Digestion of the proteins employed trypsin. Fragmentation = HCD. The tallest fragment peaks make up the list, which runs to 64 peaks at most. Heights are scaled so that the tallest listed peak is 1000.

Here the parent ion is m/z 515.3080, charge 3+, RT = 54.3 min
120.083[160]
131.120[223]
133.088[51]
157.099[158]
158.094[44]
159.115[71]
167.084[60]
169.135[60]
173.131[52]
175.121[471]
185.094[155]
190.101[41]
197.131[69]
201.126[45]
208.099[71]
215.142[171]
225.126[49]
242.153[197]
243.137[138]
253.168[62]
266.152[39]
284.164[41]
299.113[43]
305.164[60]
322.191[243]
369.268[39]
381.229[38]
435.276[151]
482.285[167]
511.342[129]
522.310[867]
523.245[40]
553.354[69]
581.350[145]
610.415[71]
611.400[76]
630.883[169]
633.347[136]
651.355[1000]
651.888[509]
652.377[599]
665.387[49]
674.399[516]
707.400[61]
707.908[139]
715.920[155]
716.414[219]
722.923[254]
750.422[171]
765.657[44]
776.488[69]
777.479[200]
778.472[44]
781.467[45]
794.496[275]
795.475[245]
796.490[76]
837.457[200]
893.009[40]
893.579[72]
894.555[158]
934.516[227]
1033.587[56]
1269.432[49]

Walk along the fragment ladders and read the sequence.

Charge 3+ and m/z 515.3080 put the neutral mass of the precursor at 1542.902 Da.

y ladder from the C-terminus, baseline water + proton = 19.018:
y1 175.121: +156.103 = R
y2 322.191: +147.070 = F
y3 435.276: +113.085 = L/I
y4 522.310: +87.034 = S
y5 651.355: +129.045 = E
y6 750.422: +99.067 = V
y7 837.457: +87.035 = S
y8 934.516: +97.059 = P
y9 1033.587: +99.071 = V
Last y ion to whole peptide (MH+): 510.32 = residues left unassigned

b ions, from the N-terminus, starting at a proton (1.007):
b2 242.153: +241.146 = perhaps L/I + Q (order unknown)
b4 511.342: +269.189 = perhaps L/I + R (order unknown)
b5 610.415: +99.073 = V
b7 794.496: +184.081 = perhaps P + S (order unknown)
b8 893.579: +99.083 = V

That gives <241.146><269.189>VPSVESLFR; these steps do not settle the rest. I and L are not distinguished.

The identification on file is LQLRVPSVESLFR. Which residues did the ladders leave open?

241.146: LQ, 241.143 by calculation
269.189: LR, 269.185 by calculation
Calculated mass 1542.888 Da; observed 1542.902 Da.

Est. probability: 99%
Fragment matches:
imm. F: 120.083
int. PS-CO: 157.099
y1-NH3: 158.094
int. PS-H2O: 167.084
int. VP-CO: 169.135
int. SL-CO: 173.131
y1: 175.121
int. PS: 185.094
int. VP: 197.131
int. SL: 201.126
b2-NH3: 225.126
b2: 242.153
int. VPS-H2O: 266.152
int. VPS: 284.164
y2-NH3: 305.164
y2: 322.191
int. LRV: 369.268
y3: 435.276
b4: 511.342
y4: 522.310
b5: 610.415
y5-H2O: 633.347
y5: 651.355
y11++: 651.888
y12-NH3++: 707.400
y12++: 715.920
y6: 750.422
b7-H2O: 776.488
b7-NH3: 777.479
b7: 794.496
y7: 837.457
b8: 893.579
y8: 934.516
y9: 1033.587